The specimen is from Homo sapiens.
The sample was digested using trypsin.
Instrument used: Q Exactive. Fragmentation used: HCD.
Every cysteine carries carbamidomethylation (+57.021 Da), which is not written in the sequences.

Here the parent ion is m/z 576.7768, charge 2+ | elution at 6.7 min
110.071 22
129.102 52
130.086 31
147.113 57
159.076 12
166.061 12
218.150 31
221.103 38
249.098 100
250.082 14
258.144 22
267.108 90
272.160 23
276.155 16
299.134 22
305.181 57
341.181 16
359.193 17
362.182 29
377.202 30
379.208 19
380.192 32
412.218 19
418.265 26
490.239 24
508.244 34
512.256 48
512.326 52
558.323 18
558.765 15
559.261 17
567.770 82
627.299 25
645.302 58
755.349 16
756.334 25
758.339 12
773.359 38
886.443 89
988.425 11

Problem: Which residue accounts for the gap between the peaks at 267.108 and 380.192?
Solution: It works out to 113.084, which fits leucine or isoleucine (L/I) (residue mass 113.084).

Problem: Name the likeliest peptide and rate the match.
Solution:
- EHLQHMTEK (confidence 99%)

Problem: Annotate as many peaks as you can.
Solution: 147.113: y1, 276.155: y2, 377.202: y3, 773.359: y6, 886.443: y7, 512.256: y8^2+, 267.108: b2, 380.192: b3, 645.302: b5, 129.102: y1-H2O, 130.086: y1-NH3, 258.144: y2-H2O, 359.193: y3-H2O, 755.349: y6-H2O, 756.334: y6-NH3, 249.098: b2-H2O, 362.182: b3-H2O, 490.239: b4-H2O, 627.299: b5-H2O, 758.339: b6-H2O, 988.425: b8-H2O, 567.770: parent-H2O^2+, 379.208: int. HLQ, 110.071: imm(H)

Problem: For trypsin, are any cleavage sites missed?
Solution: No missed sites.

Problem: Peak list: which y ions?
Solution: y1, y2, y3, y6, y7 and y8.

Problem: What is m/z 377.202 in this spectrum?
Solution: m/z 377.202 is identified as y3, representing the last 3 residues (TEK), charge 1+.